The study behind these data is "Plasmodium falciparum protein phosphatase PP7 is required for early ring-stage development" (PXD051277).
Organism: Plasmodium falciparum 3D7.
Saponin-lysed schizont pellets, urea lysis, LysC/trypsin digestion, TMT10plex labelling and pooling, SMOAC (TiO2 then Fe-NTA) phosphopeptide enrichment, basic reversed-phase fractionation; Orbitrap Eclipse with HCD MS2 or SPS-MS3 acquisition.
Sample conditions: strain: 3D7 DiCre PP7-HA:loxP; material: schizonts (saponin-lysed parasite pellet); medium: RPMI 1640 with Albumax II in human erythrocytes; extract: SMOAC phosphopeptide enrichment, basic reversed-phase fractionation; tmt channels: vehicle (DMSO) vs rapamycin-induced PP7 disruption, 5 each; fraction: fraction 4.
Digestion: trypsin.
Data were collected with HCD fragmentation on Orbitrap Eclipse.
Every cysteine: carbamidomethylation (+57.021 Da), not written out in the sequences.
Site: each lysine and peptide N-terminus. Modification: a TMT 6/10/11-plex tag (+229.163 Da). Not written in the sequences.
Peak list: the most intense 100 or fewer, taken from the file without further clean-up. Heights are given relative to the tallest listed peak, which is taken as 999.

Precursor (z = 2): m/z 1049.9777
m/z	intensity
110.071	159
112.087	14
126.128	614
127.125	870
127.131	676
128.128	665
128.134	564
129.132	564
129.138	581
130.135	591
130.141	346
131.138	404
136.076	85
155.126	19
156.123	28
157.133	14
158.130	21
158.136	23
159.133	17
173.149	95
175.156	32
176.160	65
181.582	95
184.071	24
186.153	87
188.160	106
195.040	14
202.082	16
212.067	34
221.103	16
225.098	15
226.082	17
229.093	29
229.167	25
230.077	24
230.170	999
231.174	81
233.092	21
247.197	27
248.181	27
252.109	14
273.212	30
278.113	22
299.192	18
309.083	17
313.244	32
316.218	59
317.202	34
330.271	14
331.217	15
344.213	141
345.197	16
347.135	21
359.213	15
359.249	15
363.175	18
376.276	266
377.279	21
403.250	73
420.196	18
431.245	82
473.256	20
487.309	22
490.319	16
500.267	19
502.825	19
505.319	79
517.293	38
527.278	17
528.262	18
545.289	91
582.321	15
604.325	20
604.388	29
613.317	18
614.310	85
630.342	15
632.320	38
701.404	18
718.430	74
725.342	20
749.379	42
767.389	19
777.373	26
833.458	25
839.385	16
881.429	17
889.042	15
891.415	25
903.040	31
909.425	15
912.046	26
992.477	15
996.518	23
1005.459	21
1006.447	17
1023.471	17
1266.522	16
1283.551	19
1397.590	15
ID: NSNS(+79.97)YNNYDNVEK, 95%
Intensity explained: 82%
Protein's organism: Plasmodium falciparum
Residues the ladder does not order: S4-N7
Assignments: 376.276: y1, 505.319: y2, 604.388: y3, 718.430: y4, 833.458: y5, 996.518: y6, 344.213: b1, 431.245: b2, 545.289: b3, 359.249: y1-NH3, 487.309: y2-H2O, 701.404: y4-NH3, 527.278: b3-H2O, 528.262: b3-NH3, 614.310: b4-H3PO4, 777.373: b5-H3PO4, 891.415: b6-H3PO4, 1005.459: b7-H3PO4, 1283.551: b9-H3PO4, 1397.590: b10-H3PO4, 316.218: a1, 403.250: a2, 517.293: a3, 136.076: Y immonium, 230.170: whole tag, 126.128: reporter ion, 127.125: reporter ion, 127.131: reporter ion, 128.128: reporter ion, 128.134: reporter ion, 129.132: reporter ion, 129.138: reporter ion, 130.135: reporter ion, 130.141: reporter ion, 131.138: reporter ion, 231.174: whole tag M+1, 377.279: y1 M+1